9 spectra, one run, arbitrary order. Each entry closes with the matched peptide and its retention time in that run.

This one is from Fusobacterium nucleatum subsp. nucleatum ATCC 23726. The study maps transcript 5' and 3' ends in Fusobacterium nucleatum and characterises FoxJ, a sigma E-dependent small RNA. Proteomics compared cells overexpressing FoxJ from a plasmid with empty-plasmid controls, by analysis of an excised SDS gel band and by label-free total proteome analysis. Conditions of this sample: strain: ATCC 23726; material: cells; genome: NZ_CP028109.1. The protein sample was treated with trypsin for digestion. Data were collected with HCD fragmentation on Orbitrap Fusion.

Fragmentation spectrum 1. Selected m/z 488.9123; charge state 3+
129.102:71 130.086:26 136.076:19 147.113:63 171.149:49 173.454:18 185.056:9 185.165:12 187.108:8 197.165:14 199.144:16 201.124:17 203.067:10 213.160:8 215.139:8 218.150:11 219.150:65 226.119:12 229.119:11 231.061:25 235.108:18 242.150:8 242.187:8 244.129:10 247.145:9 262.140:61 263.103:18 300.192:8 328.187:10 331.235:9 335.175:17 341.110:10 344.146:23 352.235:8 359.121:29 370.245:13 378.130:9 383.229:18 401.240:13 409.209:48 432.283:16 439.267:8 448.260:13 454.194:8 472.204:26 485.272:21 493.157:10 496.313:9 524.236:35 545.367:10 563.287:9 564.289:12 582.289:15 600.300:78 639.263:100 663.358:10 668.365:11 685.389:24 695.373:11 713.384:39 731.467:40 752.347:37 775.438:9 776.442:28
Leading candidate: KIQDDLLDDFDK
Confidence: secure
Explained peaks: y1-H2O+ = 129.102, y1-NH3+ = 130.086, y1+ = 147.113, int(DL-CO) = 201.124, int(DD-CO) = 203.067, int(DL) = 229.119, int(DD) = 231.061, int(DF-CO) = 235.108, int(IQ) = 242.150, b2+ = 242.187, y2-H2O+ = 244.129, y2+ = 262.140, int(DF) = 263.103, int(DDL) = 344.146, b3-H2O+ = 352.235, int(QDD) = 359.121, b3+ = 370.245, int(DDF) = 378.130, y3+ = 409.209, int(IQDD) = 472.204, b4+ = 485.272, int(DDFD) = 493.157, y4+ = 524.236, b5-H2O+ = 582.289, b5+ = 600.300, y5+ = 639.263, a6+ = 685.389, b6-H2O+ = 695.373, b6+ = 713.384, y6+ = 752.347
Likely co-fragmented peptide: FVSVITLAK, 2+, precursor 489.31. Ions: y2+ = 218.150, b2+ = 247.145, y3+ = 331.235, y4+ = 432.283, y5+ = 545.367, y7+ = 731.467
Elution time: 85.9 minutes

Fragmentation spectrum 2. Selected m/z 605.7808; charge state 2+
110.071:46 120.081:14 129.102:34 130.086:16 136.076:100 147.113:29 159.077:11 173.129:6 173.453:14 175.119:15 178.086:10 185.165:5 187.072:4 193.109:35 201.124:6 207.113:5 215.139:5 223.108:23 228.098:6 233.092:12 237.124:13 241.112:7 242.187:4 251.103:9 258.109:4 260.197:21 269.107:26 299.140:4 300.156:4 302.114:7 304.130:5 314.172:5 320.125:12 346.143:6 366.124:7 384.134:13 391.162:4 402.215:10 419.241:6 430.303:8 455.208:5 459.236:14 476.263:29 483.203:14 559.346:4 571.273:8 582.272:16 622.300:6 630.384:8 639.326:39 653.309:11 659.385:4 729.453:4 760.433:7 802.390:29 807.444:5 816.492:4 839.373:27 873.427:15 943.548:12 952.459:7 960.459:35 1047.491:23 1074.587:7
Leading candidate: YSSAYYGPFR
Confidence: secure
Explained peaks: imm. F = 120.081, imm. Y = 136.076, int(SA) = 159.077, y1+ = 175.119, a2+ = 223.108, b2-H2O+ = 233.092, b2+ = 251.103, b3-H2O+ = 320.125, b4-H2O+ = 391.162, y3-NH3+ = 402.215, y3+ = 419.241, y4-NH3+ = 459.236, y4+ = 476.263, y5-NH3+ = 622.300, y5+ = 639.326, y6+ = 802.390, y7+ = 873.427, y8+ = 960.459, y9+ = 1047.491
Likely co-fragmented peptide: HMDVVAEGIIK, 2+, precursor 606.33. Ions: y1+ = 147.113, y2+ = 260.197, b2+ = 269.107, b3+ = 384.134, y4+ = 430.303, b4+ = 483.203, y5+ = 559.346, b5+ = 582.272, y6+ = 630.384, b6+ = 653.309, y7+ = 729.453, b8+ = 839.373, y9+ = 943.548, b9+ = 952.459, y10+ = 1074.587
Elution time: 71.8 minutes

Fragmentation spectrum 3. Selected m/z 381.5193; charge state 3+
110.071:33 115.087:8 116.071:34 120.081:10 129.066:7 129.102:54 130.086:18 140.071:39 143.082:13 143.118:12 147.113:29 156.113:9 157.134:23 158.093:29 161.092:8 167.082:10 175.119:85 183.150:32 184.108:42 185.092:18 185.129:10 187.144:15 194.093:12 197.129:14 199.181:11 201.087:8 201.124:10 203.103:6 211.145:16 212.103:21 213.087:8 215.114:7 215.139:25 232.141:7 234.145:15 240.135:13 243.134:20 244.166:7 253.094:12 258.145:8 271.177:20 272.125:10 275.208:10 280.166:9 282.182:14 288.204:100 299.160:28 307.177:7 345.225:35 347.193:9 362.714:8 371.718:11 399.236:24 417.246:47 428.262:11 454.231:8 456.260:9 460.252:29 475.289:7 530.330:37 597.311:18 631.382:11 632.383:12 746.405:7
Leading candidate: STEDLHDLGR
Confidence: secure
Explained peaks: imm. H = 110.071, y1-NH3+ = 158.093, a2+ = 161.092, y1+ = 175.119, y2-NH3+ = 215.114, y2+ = 232.141, y5++ = 299.160, y3+ = 345.225, y4+ = 460.252, y5+ = 597.311
Elution time: 46.0 minutes

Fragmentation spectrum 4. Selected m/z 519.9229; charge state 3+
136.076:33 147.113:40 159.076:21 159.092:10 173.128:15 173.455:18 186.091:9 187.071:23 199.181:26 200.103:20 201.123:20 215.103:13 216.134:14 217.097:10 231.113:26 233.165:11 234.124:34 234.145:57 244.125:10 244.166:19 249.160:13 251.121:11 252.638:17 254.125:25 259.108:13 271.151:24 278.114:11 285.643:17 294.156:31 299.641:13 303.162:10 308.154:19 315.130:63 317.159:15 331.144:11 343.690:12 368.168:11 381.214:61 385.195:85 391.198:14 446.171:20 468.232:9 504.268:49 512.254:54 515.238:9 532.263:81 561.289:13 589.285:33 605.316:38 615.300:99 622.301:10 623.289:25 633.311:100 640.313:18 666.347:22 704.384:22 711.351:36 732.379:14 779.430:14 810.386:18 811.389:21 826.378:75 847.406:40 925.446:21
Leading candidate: NRNFTVDAQMFSK
Confidence: secure
Explained peaks: y1+ = 147.113, int(DA-CO) = 159.076, int(TV-CO) = 173.128, int(DA) = 187.071, int(AQ) = 200.103, int(TV) = 201.123, int(VD) = 215.103, y2-H2O+ = 216.134, y2+ = 234.145, b2-NH3+ = 254.125, b2+ = 271.151, b5-H2O++ = 308.154, int(DAQ) = 315.130, b5++ = 317.159, int(AQM) = 331.144, b3-NH3+ = 368.168, y3+ = 381.214, b3+ = 385.195, int(DAQM) = 446.171, a4+ = 504.268, y4+ = 512.254, b4-NH3+ = 515.238, b4+ = 532.263, a5+ = 605.316, b5-H2O+ = 615.300, y5-H2O+ = 622.301, y5-NH3+ = 623.289, b5+ = 633.311, y5+ = 640.313, a6+ = 704.384, y6+ = 711.351, b6+ = 732.379, y7+ = 826.378, b7+ = 847.406, y8+ = 925.446
Elution time: 74.3 minutes

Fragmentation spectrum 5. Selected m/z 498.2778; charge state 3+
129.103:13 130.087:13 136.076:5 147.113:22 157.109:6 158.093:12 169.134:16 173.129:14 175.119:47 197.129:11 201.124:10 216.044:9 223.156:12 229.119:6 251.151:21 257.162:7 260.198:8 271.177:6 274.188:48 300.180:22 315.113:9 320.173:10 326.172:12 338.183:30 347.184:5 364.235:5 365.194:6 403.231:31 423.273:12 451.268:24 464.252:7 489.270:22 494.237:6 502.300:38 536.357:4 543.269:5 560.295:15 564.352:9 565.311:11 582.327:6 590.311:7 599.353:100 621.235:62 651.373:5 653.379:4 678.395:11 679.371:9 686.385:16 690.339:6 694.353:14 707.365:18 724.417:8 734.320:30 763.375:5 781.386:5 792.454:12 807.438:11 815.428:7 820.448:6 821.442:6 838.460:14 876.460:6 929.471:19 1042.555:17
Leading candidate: ISLHLNESPVEVR
Confidence: secure
Explained peaks: y1-H2O+ = 157.109, y1-NH3+ = 158.093, int(PV-CO) = 169.134, a2+ = 173.129, y1+ = 175.119, int(PV) = 197.129, b2+ = 201.124, int(LH-CO) = 223.156, int(VE) = 229.119, int(LH) = 251.151, y2-NH3+ = 257.162, y2+ = 274.188, y5++ = 300.180, int(SLH-H2O) = 320.173, int(PVE) = 326.172, int(SLH) = 338.183, int(LHL) = 364.235, int(HLN) = 365.194, y3+ = 403.231, a4+ = 423.273, b4+ = 451.268, int(HLNE) = 494.237, y4+ = 502.300, a5+ = 536.357, b5+ = 564.352, y5-NH3+ = 582.327, y10++ = 590.311, y5+ = 599.353, b6+ = 678.395, y6+ = 686.385, b7+ = 807.438, y7+ = 815.428, b8-H2O+ = 876.460, y8+ = 929.471, y9+ = 1042.555
Likely co-fragmented peptide: RNAFAFLR, 2+, precursor 497.78. Ions: b5+ = 560.295, y5+ = 653.379, b6+ = 707.365, y6+ = 724.417, b7+ = 820.448, y7+ = 838.460
Elution time: 75.2 minutes

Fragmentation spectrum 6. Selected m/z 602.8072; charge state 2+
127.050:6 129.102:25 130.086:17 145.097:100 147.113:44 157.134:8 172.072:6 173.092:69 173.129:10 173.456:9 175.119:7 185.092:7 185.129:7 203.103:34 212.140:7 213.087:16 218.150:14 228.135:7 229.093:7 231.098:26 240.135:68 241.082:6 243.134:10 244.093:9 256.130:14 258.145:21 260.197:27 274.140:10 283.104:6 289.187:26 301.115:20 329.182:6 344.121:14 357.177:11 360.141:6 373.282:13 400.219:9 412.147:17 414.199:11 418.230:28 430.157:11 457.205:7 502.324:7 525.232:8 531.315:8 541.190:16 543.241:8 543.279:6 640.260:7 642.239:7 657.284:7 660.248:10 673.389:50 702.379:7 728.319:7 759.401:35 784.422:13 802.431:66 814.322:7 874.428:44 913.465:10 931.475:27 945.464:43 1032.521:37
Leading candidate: TATEEGNEIIK
Confidence: secure
Explained peaks: y1-H2O+ = 129.102, y1-NH3+ = 130.086, a2+ = 145.097, y1+ = 147.113, int(GN) = 172.072, b2+ = 173.092, int(TE-CO) = 203.103, int(TE-H2O) = 213.087, int(TE) = 231.098, int(EI) = 243.134, int(NE) = 244.093, b3-H2O+ = 256.130, y2+ = 260.197, b3+ = 274.140, int(EGN-H2O) = 283.104, int(EGN) = 301.115, int(NEI) = 357.177, int(TEE) = 360.141, y3+ = 373.282, int(GNEI) = 414.199, int(EEGN) = 430.157, y4+ = 502.324, y10-H2O++ = 543.279, y6+ = 673.389, y7-H2O+ = 784.422, y7+ = 802.431, b8-H2O+ = 814.322, y8-H2O+ = 913.465, y8+ = 931.475, y9+ = 1032.521
Elution time: 45.4 minutes

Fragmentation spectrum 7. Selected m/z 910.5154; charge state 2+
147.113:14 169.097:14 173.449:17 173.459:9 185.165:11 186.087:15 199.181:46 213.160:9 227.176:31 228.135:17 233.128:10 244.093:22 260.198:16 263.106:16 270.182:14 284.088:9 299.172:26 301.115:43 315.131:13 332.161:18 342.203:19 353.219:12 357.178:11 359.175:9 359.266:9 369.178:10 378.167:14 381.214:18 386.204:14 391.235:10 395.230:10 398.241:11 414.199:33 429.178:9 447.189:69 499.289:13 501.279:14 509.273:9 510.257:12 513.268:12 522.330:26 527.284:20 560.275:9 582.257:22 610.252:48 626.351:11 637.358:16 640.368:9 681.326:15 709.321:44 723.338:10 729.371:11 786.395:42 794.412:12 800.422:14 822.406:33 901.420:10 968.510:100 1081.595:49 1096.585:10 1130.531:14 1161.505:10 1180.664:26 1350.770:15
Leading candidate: ILDQGLVLPAYDYVLK
Confidence: secure
Explained peaks: y1+ = 147.113, a2+ = 199.181, b2+ = 227.176, y2+ = 260.198, int(GLV) = 270.182, int(QGL) = 299.172, int(DQG) = 301.115, int(PAY) = 332.161, b3+ = 342.203, int(LDQ) = 357.178, y3+ = 359.266, int(DYV) = 378.167, int(QGLV) = 398.241, int(LDQG) = 414.199, int(PAYD) = 447.189, a5+ = 499.289, b5-H2O+ = 509.273, b5-NH3+ = 510.257, y4+ = 522.330, b5+ = 527.284, int(PAYDY) = 610.252, y5+ = 637.358, b6+ = 640.368, int(PAYDYV) = 709.321, y6+ = 800.422, y8+ = 968.510, y9+ = 1081.595, y10+ = 1180.664, y12+ = 1350.770
Elution time: 114.4 minutes

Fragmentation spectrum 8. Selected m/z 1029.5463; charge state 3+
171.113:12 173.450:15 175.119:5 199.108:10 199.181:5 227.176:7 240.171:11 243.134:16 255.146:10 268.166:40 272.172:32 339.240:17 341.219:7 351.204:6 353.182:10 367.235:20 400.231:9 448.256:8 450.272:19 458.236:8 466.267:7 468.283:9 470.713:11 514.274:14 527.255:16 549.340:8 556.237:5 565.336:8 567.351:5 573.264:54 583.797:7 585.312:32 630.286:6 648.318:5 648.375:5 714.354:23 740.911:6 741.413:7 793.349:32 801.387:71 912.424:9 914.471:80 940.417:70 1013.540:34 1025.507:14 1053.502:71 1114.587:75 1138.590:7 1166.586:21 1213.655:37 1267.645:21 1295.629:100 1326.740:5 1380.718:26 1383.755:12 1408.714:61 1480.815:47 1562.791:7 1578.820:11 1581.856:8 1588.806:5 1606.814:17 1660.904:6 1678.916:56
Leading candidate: RATEDGYFLLELPTPGLVTVLSEANQPR
Confidence: secure
Explained peaks: int(GL) = 171.113, y1+ = 175.119, int(PT) = 199.108, int(LL-CO) = 199.181, int(LL) = 227.176, int(LE) = 243.134, y2-NH3+ = 255.146, int(PGL) = 268.166, y2+ = 272.172, int(PTPG) = 353.182, int(PGLV) = 367.235, y3+ = 400.231, b4+ = 458.236, int(PTPGL) = 466.267, int(PGLVT) = 468.283, b8++ = 470.713, y4+ = 514.274, b9++ = 527.255, b5-NH3+ = 556.237, int(PTPGLV) = 565.336, int(PGLVTV) = 567.351, b5+ = 573.264, b10++ = 583.797, y5+ = 585.312, b6+ = 630.286, b11++ = 648.318, y6+ = 714.354, y14++ = 740.911, y14++ 13C = 741.413, b7+ = 793.349, y7+ = 801.387, a8+ = 912.424, y8+ = 914.471, b8+ = 940.417, y9+ = 1013.540, a9+ = 1025.507, b9+ = 1053.502, y10+ = 1114.587, a10+ = 1138.590, b10+ = 1166.586, y11+ = 1213.655, b11+ = 1295.629, y12+ = 1326.740, a12+ = 1380.718, y13+ = 1383.755, b12+ = 1408.714, y14+ = 1480.815, a14+ = 1578.820, y15+ = 1581.856, b14-H2O+ = 1588.806, b14+ = 1606.814, y16-H2O+ = 1660.904, y16+ = 1678.916
Elution time: 131.4 minutes

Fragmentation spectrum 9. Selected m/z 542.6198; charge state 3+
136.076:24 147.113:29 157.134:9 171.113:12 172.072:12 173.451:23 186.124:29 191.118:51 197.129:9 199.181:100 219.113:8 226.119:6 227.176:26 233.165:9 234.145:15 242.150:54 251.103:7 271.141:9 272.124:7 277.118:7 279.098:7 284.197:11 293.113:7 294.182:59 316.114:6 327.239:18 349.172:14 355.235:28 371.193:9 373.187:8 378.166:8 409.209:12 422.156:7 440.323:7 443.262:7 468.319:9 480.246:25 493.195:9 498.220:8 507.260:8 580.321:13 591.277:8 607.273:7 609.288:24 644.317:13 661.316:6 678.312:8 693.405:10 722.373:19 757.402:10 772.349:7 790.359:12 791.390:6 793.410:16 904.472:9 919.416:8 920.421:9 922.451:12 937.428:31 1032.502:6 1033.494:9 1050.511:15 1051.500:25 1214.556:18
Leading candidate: LLGKYEEALEADFK
Confidence: secure
Explained peaks: imm. Y = 136.076, y1+ = 147.113, int(LG) = 171.113, int(GK) = 186.124, a2+ = 199.181, b2+ = 227.176, b3+ = 284.197, int(YE) = 293.113, y2+ = 294.182, int(EAD) = 316.114, y3+ = 409.209, int(YEE) = 422.156, y4+ = 480.246, int(YEEA) = 493.195, y5-H2O+ = 591.277, y5+ = 609.288, y6+ = 722.373, y7+ = 793.410, b8+ = 904.472, y8+ = 922.451, y9-H2O+ = 1033.494, y9+ = 1051.500, y10+ = 1214.556
Elution time: 91.5 minutes